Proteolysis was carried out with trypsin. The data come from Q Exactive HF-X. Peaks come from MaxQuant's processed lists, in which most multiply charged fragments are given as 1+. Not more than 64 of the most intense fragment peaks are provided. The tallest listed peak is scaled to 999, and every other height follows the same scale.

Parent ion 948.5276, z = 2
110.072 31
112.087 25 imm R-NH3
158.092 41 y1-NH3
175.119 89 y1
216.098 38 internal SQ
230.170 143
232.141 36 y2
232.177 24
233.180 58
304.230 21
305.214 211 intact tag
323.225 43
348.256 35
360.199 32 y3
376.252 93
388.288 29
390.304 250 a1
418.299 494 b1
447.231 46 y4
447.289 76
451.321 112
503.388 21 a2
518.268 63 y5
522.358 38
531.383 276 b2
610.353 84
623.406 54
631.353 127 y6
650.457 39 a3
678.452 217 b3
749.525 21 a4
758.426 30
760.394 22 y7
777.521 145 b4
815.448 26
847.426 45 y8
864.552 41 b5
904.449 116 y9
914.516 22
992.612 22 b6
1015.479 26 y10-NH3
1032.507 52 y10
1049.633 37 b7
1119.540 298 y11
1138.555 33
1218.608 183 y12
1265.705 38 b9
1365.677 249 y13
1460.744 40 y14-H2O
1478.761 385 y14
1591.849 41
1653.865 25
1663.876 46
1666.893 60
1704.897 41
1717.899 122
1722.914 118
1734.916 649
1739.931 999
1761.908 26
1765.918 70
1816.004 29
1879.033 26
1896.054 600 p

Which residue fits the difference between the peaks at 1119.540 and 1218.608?
Here the gap is 99.068, a match for valine (V) with its residue mass of 99.068.

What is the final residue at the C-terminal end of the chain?
Arginine, R.

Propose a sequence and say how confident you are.
[TMTpro]-ILFVSQGSEIASQGR (firm)

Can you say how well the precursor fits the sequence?
Against the calculated m/z of 948.5291, the error is -1.6 ppm.

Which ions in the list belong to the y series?
y1, y2, y3, y4, y5, y6, y7, y8, y9, y10, y11, y12, y13 and y14.

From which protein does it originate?
Ufm1-specific protease 2 (UFSP2, Q9NUQ7), residues 370 to 384.